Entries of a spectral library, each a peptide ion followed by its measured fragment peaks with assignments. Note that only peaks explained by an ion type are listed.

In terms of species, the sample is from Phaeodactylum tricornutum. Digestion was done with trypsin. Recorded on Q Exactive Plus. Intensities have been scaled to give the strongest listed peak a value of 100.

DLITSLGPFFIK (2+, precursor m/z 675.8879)
120.081 51 Imm-F
129.102 22 y1-18
130.086 14 y1-17
147.112 30 y1
187.144 12 internal IT-28
199.179 11 internal LI-28
201.123 100 a2
215.138 17 internal IT
227.174 10 internal LI
229.118 77 b2
302.148 10 internal GPF
342.201 15 b3
392.195 9 internal PFF
407.266 14 y3
443.248 9 b4
449.219 9 internal GPFF
651.382 15 y5
708.406 43 y6
821.492 16 y7
908.524 32 y8
1009.571 49 y9
1122.656 8 y10
Confidence in the match: near certain

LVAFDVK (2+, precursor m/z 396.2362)
72.081 43 Imm-V
84.081 10 Imm-K-17
86.097 100 Imm-L/I
120.081 14 Imm-F
129.102 17 y1-18
130.086 6 y1-17
143.117 8 internal VA-28
147.112 18 y1
171.112 3 internal VA
185.164 41 a2
191.117 6 internal AF-28
213.158 8 b2
219.112 4 internal AF
228.170 3 y2-18
246.180 19 y2
263.101 4 internal FD
334.138 22 internal AFD
361.206 6 y3
433.208 4 internal VAFD
508.273 3 y4
579.311 15 y5
678.382 3 y6
Confidence in the match: near certain